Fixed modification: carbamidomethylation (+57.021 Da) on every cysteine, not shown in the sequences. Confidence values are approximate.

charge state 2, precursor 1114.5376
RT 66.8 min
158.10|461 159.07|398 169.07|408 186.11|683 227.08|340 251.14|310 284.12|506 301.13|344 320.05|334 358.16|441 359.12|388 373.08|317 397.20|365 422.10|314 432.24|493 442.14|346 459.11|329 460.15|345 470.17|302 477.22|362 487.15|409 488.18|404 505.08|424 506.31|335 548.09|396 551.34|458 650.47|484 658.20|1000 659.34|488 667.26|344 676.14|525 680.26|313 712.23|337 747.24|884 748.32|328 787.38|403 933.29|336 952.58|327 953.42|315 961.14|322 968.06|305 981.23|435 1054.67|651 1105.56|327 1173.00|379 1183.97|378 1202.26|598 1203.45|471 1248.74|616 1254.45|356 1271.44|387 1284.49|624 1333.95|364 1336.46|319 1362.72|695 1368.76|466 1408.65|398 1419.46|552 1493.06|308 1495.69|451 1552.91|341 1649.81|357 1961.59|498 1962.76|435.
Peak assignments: y2 +HK (284.12), y3 +L (397.20), y9 (1054.67), y12 +NSI (1368.76), y14 +AL (1552.91), b4 (548.09), b5 +Q (676.14), b6 +A (747.24), b5-H2O (658.20), precursor-H2O++ (1105.56), b5-H2O isotope (659.34), b6 isotope (748.32)
Assignment: [Acetyl]-M[Oxidation]DDQQALNSIMQDLAVLHK 99%
Calculated monoisotopic mass: 2227.0613 Da; Error: -0.3 ppm; Intensity explained: 23%; Cleavages seen: 7 of 18; Protein match: Mitogen-activated protein kinase kinase kinase 2 (MAP3K2, Q9Y2U5); Location: 1-19; Species: Homo sapiens; Order not fixed by the main ion series: M1-Q4, N8-I10, M11-V16, H18-K19

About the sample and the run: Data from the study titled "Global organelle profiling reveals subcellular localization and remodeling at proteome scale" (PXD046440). The study's record names Homo sapiens and Human coronavirus OC43. The study maps the subcellular location of human proteins by immuno-capture of organelles and subcellular structures from HEK293 cells carrying CRISPR-introduced endogenous tags, followed by mass spectrometry. It also profiles how protein localization changes after infection with coronavirus OC43. A centrifugation-based nuclear/organelle/cytosol fractionation complements the immunoprecipitations. Conditions of this sample: strain: HEK293; material: cells. Protein digestion was performed with trypsin. The peptide ions were fragmented by HCD; the mass spectrometer was Orbitrap Fusion Lumos. Fragment masses are of low resolution, good to about 0.5 m/z.